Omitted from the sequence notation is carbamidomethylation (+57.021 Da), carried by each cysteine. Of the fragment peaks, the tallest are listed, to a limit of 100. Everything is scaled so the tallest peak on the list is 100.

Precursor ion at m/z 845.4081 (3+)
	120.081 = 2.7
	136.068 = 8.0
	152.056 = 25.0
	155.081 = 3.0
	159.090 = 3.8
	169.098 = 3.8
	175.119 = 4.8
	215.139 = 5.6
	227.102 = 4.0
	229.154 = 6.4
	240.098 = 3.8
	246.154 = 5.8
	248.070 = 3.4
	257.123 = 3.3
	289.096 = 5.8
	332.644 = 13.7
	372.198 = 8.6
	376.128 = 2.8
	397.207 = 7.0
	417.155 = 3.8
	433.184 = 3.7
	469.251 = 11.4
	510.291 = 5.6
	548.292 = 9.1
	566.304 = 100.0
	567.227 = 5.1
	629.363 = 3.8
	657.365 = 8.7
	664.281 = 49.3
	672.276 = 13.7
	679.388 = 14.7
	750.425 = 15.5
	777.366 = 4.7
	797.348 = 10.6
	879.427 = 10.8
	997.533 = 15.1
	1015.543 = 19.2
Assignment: FPEGLITGSLPASCQQALPPGS[Phospho]AR
Confidence in the match: high
Elemental formula: C107H173N30O37PS
Theoretical neutral mass: 2533.2036 Da
Mass error: -0.5 ppm
Explained intensity: 81%
Cleavages seen: 7 of 23
Measured neutral mass: 2533.202 Da
Peak assignments: 566.304 y6-98; 664.281 y6; 1015.543 b10; 750.425 y8-98; 997.533 b10-18; 679.388 y7-98; 332.644 y6^2; 672.276 internal PASCQQ; 469.251 y5-98; 657.365 b6; 372.198 y4-98; 397.207 internal PEGL; 246.154 y2; 289.096 internal CQ; 215.139 internal IT; 510.291 internal PEGLI; 567.227 y5; 175.119 y1; 777.366 y7; 227.102 internal PE; 169.098 internal PA; 629.363 a6; 417.155 internal CQQ; 248.070 internal SC; 257.123 internal QQ; 155.081 internal PG; 376.128 internal SCQ; 120.081 immonium F

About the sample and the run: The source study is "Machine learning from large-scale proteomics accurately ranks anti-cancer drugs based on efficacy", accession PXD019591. Organism(s): Homo sapiens. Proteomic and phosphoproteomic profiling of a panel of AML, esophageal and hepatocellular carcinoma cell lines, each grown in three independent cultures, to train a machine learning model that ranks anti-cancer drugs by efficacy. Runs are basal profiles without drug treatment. Experimental condition: material: cancer cell line. enzyme=trypsin. Analysis was carried out on Q Exactive Plus.